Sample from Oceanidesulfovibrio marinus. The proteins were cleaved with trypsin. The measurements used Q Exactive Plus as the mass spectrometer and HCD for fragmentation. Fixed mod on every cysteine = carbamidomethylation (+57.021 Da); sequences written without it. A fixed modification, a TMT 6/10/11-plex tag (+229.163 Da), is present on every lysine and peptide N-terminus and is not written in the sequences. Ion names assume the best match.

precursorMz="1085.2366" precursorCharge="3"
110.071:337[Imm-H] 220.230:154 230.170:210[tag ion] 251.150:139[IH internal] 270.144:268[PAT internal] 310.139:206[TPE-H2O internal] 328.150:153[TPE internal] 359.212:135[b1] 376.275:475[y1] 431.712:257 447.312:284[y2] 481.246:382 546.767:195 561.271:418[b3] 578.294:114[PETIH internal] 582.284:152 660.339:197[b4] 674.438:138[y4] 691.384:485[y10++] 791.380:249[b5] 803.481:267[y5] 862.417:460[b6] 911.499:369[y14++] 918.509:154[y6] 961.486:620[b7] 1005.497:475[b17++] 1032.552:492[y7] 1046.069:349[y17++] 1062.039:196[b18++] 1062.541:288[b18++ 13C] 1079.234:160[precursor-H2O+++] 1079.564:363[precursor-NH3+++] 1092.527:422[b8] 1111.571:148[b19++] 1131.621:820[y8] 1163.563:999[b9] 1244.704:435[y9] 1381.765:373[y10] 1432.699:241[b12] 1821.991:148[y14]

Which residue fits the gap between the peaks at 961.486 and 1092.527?
The spacing of 131.041 matches methionine (M), whose residue mass is 131.040.

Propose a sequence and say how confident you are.
ESDVMAVMAPATPETIHIVNDENLAK
How sure: secure, 99%

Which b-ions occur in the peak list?
b1, b3, b4, b5, b6, b7, b8, b9, b12, b17, b18 and b19.